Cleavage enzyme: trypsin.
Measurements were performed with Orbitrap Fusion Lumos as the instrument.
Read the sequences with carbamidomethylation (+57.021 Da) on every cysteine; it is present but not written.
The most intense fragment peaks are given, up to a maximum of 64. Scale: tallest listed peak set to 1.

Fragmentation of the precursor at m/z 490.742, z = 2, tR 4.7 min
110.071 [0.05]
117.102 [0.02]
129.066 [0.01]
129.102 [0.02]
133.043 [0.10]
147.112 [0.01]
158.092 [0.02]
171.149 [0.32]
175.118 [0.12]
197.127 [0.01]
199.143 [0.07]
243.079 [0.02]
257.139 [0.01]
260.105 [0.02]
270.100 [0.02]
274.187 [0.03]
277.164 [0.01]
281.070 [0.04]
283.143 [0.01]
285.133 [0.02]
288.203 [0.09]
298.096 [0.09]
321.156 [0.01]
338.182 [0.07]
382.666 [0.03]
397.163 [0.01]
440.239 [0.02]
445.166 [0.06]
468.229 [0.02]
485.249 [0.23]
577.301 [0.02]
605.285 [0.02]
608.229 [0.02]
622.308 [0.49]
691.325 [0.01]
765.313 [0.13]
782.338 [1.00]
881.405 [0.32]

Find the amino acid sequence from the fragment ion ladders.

Since the precursor at m/z 490.742 has charge 2+, its neutral mass is 979.469 Da.

From a start of water plus a proton (19.018), the y ions read from the C-terminal end:
y1 175.118: +156.100 = R
y2 338.182: +163.064 = Y
y3 485.249: +147.067 = F
y4 622.308: +137.059 = H
y5 782.338: +160.030 = C(+57.02)
y6 881.405: +99.067 = V
From the last y ion to the whole peptide (MH+): 99.07 = V

The matched peptide reads VVCHFYR and has a calculated mass of 979.470 Da.

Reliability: secure, 99%
Peaks accounted for: 175.118 = y1, 338.182 = y2, 485.249 = y3, 622.308 = y4, 782.338 = y5, 881.405 = y6, 199.143 = b2, 158.092 = y1-NH3, 321.156 = y2-NH3, 605.285 = y4-NH3, 765.313 = y5-NH3, 171.149 = a2, 257.139 = internal-HF-CO, 260.105 = internal-VC, 270.100 = internal-CH-CO, 285.133 = internal-HF, 298.096 = internal-CH, 397.163 = internal-VCH, 445.166 = internal-CHF, 608.229 = internal-CHFY, 110.071 = immonium H, 133.043 = immonium C(cam)